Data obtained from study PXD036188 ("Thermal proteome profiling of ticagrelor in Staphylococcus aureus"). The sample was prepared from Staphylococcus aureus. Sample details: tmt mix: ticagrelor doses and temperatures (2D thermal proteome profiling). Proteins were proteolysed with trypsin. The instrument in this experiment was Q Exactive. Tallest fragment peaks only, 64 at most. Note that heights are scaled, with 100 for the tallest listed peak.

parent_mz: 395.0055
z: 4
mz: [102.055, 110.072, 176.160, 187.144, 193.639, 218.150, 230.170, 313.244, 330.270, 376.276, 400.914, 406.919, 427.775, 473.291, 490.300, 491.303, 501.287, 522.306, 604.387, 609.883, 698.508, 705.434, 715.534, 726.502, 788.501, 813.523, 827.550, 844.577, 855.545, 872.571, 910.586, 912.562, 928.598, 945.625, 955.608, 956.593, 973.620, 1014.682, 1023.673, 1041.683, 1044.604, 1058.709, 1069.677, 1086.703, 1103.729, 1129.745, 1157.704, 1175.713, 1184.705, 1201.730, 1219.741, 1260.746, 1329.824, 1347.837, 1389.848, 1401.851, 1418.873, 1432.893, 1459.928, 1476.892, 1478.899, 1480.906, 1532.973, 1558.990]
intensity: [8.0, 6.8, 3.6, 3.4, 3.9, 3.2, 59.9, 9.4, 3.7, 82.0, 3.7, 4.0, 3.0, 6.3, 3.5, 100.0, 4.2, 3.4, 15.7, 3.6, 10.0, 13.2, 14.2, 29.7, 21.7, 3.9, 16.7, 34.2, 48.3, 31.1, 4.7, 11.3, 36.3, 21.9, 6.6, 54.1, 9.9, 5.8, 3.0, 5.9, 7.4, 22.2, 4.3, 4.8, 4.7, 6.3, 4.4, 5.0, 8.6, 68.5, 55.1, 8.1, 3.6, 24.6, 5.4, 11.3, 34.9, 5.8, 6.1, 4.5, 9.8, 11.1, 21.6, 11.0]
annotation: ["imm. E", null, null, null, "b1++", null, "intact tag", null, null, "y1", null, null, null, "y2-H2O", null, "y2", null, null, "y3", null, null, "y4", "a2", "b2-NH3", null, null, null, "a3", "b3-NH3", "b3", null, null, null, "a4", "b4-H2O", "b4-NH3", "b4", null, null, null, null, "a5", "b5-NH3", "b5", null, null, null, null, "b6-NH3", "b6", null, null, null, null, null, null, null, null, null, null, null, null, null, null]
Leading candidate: [TMT6plex]-RK[TMT6plex]ETIDK[TMT6plex], 99%
Modified residues: a TMT 6/10/11-plex tag on the N-terminus, a TMT 6/10/11-plex tag on K2 and a TMT 6/10/11-plex tag on K7 | Molecular formula: C61[13C]12H128N15[15N]3O19 | Monoisotopic mass: 1575.9917 Da | Precursor mass error: +0.8 ppm | Matched intensity: 61% | Backbone bonds with an ion: 5 of 6 | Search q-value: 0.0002 | Residues whose order the peaks leave open: K2-E3